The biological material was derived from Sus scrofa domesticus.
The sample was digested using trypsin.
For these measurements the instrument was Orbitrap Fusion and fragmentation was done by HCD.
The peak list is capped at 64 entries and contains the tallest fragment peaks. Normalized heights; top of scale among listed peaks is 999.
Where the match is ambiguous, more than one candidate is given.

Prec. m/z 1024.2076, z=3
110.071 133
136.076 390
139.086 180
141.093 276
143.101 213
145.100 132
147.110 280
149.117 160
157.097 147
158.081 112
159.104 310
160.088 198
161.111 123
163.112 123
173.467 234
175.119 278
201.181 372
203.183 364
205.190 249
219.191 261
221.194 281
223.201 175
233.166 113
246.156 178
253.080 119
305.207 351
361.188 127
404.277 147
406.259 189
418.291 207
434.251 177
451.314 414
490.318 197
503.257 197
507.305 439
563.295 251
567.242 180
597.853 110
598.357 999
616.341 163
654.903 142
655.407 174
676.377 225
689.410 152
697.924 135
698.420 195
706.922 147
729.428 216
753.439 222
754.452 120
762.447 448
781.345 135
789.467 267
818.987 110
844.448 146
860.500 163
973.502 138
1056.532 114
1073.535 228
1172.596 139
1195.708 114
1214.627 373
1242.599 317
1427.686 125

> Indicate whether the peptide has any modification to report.
Yes, it bears an iTRAQ 8-plex tag on the N-terminus, an iTRAQ 8-plex tag on K1 and oxidation on M13.

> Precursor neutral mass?
With 1.00728 as the proton mass, (m/z − 1.00728) × 3 = 3069.601 Da.

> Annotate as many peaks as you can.
ion	m/z
y1	175.119
y2	246.156
b3(2+)	490.318
y4	503.257
b5(2+)	598.357
y5	616.341
b6(2+)	654.903
b6(2+) isotope	655.407
b7-18(2+)	689.410
b7(2+)	698.420
y6	729.428
b8-18(2+)	753.439
b8(2+)	762.447
b9(2+)	818.987
y7	844.448
y8	973.502
y9-64	1056.532
b5	1195.708
y11-64	1242.599

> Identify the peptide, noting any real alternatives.
#1 [iTRAQ8plex]-K[iTRAQ8plex]LETDISQIQGEM[Oxidation]EDIIQEAR | 0.99

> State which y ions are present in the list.
y1, y2, y4, y5, y6, y7 and y8.

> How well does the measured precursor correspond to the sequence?
Theoretical m/z = 1024.2111, thus error = -3.4 ppm.

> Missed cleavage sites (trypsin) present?
n = 1; after K1.

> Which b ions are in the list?
b3, b5, b6, b7, b8 and b9.